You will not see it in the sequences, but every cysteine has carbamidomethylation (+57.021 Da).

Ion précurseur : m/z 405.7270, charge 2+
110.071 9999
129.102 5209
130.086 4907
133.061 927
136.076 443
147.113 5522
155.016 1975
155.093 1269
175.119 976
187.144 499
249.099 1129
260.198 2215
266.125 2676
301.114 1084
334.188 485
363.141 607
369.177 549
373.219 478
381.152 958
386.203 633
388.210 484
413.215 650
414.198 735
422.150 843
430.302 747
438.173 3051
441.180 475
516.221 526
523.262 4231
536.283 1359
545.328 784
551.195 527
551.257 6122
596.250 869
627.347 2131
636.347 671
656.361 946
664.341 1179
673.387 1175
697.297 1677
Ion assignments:
m/z 110.071: H immonium
m/z 129.102: y_1-H2O
m/z 130.086: y_1-NH3
m/z 147.113: y_1
m/z 249.099: b_2-NH3
m/z 260.198: y_2
m/z 266.125: b_2
m/z 301.114: int. QDG
m/z 363.141: b_3-H2O
m/z 381.152: b_3
m/z 414.198: int. QDGI
m/z 430.302: y_4
m/z 438.173: b_4
m/z 523.262: a_5
m/z 545.328: y_5
m/z 551.257: b_5
m/z 636.347: a_6
m/z 656.361: y_6-NH3
m/z 664.341: b_6
m/z 673.387: y_6
Likeliest peptide: HQDGILK (confidence 99%)
Modified residues: none
Elemental formula: C35H59N11O11
Monoisotopic mass: 809.4396 Da
Precursor error: -0.1 ppm
Matched intensity: 75%
Bonds covered: 6 of 6
Species: Dehalobacter restrictus
Specificity: one end was not made by the enzyme

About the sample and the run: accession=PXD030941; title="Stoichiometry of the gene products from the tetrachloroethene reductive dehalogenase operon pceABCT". Source organism: Dehalobacter restrictus. The protease used was trypsin. Spectra from Orbitrap Exploris 480, fragmentation method HCD.